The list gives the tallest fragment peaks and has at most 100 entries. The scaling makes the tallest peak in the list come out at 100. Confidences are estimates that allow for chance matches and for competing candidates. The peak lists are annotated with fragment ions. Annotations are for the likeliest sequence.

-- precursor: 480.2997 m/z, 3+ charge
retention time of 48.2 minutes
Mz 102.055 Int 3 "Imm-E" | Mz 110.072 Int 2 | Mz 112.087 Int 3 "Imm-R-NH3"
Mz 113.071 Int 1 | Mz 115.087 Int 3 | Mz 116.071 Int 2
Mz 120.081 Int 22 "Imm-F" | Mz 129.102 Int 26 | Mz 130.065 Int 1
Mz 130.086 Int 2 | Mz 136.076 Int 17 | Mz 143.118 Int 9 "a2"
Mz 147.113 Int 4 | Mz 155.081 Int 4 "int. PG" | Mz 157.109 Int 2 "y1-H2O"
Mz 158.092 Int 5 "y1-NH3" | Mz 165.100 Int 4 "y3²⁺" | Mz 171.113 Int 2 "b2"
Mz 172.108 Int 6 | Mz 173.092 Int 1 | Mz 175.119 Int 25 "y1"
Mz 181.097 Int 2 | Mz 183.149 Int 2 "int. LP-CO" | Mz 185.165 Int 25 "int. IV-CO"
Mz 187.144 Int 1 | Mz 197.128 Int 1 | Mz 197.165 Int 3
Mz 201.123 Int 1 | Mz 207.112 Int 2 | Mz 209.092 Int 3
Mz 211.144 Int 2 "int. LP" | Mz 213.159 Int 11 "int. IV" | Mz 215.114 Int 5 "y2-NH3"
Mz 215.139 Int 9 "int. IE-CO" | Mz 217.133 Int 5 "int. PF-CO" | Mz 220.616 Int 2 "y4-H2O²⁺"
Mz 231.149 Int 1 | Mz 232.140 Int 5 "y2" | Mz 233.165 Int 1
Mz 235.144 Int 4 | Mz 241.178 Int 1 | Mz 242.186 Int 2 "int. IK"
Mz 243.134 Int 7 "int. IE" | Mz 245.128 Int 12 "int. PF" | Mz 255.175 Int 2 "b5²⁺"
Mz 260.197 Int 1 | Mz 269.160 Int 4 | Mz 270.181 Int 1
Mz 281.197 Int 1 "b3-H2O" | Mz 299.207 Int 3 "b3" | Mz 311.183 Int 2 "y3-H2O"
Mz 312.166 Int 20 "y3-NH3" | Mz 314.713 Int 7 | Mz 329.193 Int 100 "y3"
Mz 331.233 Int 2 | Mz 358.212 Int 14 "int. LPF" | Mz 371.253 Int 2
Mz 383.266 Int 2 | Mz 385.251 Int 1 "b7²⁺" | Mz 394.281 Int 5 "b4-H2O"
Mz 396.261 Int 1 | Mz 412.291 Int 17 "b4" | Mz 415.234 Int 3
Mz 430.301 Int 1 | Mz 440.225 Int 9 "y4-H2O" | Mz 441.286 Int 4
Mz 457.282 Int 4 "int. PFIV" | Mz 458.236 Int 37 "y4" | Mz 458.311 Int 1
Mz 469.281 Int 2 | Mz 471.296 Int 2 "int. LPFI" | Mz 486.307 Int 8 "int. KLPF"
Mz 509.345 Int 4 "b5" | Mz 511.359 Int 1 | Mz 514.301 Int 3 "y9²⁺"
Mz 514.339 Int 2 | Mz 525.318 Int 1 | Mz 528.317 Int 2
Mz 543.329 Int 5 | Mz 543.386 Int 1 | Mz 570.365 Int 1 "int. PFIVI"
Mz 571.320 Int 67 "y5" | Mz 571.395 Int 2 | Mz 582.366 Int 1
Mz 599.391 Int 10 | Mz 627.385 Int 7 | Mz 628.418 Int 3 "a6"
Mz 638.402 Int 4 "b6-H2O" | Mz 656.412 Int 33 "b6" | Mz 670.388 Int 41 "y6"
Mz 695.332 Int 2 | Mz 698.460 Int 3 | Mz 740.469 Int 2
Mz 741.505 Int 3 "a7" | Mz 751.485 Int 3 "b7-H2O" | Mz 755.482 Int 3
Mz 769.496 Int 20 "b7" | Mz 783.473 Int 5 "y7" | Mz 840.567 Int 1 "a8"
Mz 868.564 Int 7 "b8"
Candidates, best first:
* GIKLPFIVIEPGR, probability 0.99
PTMs: none; Calculated monoisotopic mass: 1437.8708 Da; Intensity explained: 78%; Bond coverage: 11 of 12; Protein match: Diaminopimelate decarboxylase (lysA, A3DD89); Protein positions: 282-294; Stretches of unproven order: G1-I2

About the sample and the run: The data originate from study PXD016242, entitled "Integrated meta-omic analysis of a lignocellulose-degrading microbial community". Sample details: organism: SEM1b microbial consortium (Ruminiclostridium thermocellum, Coprothermobacter proteolyticus, Methanothermobacter thermautotrophicus and others); material: cells from culture; medium: spruce cellulose medium; time: 23 h. Digest: trypsin. Setup: Q Exactive, HCD.